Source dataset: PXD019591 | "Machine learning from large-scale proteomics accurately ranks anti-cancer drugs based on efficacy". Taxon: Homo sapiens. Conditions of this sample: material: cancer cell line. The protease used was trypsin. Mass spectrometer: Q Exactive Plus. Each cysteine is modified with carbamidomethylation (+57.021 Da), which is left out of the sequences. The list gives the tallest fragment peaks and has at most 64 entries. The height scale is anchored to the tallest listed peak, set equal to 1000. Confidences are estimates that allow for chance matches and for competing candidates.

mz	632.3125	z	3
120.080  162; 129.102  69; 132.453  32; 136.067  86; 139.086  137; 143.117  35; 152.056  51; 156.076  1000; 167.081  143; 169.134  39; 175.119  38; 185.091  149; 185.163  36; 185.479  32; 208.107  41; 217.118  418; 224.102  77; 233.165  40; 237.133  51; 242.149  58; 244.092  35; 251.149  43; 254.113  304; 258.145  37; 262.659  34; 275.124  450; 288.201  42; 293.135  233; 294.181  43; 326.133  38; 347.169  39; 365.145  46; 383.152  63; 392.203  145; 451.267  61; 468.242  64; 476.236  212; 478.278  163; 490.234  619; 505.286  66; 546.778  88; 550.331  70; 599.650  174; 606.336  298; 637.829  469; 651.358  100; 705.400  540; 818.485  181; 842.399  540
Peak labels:
imm F	120.08
y1	156.08
b2-H3PO4	167.08
internal-PS	185.09
internal-VH	237.13
internal-HI	251.15
b3-H3PO4	254.11
y2-H2O	275.12
y2	293.14
internal-FAQ	347.17
b4-H3PO4	383.15
y3	392.20
internal-HIVT	451.27
y8^2+	478.28
b9-H3PO4^2+	490.23
y4	505.29
b10-H3PO4^2+	546.78
precursor-H3PO4^3+	599.65
y5	606.34
y11^2+	651.36
y6	705.40
y7	818.49
b8-H3PO4	842.40
Suggested sequence: S(+79.97)PSELFAQHIVTIVHH
Chance of being right: 75%
Other possibilities: SPS(+79.97)ELFAQHIVTIVHH (25%)
Same sequence; the site is what is uncertain.
From protein: Thyroid hormone receptor-associated protein 3 (THRAP3, Q9Y2W1)
Position in protein: 622-637
Organism: Homo sapiens
Measured neutral mass: 1893.916 Da